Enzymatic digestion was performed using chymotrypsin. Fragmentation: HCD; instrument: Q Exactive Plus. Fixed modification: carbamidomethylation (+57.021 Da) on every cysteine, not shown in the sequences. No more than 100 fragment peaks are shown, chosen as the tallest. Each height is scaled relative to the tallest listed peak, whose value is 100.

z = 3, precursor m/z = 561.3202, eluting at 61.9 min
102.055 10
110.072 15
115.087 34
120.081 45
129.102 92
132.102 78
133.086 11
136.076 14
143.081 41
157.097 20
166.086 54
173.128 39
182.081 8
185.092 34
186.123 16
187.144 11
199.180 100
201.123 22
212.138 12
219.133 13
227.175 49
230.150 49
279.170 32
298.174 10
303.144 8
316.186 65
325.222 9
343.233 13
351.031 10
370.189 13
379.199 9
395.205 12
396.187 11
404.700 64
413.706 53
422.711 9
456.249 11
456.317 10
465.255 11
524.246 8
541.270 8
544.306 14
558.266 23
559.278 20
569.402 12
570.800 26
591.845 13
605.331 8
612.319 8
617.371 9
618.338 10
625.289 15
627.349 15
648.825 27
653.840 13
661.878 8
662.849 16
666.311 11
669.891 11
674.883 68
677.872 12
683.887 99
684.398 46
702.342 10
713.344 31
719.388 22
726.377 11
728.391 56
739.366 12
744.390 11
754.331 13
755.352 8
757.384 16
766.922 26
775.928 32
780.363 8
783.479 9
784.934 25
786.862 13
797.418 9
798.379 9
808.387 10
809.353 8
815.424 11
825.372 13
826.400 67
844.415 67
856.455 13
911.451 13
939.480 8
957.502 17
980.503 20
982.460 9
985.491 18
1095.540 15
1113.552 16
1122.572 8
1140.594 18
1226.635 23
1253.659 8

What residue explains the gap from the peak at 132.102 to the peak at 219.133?
It works out to 87.031, which fits serine (S) (residue mass 87.032).

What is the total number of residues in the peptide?
The peptide is 15 residues long.

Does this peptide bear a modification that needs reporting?
No modification to report.

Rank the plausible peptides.
* ILTKLQEAREPSPSL, probability 99%

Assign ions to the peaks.
ion	m/z
y1	132.102
y2	219.133
y3	316.186
y8	856.455
y9	985.491
y10	1113.552
y11	1226.635
y12^2	677.872
y13^2	728.391
y14^2	784.934
b2	227.175
b4	456.317
b5	569.402
b10^2	591.845
b12^2	683.887
b14^2	775.928
y2-18	201.123
y3-18	298.174
y10-18	1095.540
y13-18^2	719.388
b12-18^2	674.883
b14-18^2	766.922
a2	199.180
int. LTK-18	325.222
int. LTK	343.233
immonium E	102.055

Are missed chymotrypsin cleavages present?
Yes; the enzyme missed 2, after L2 and L5.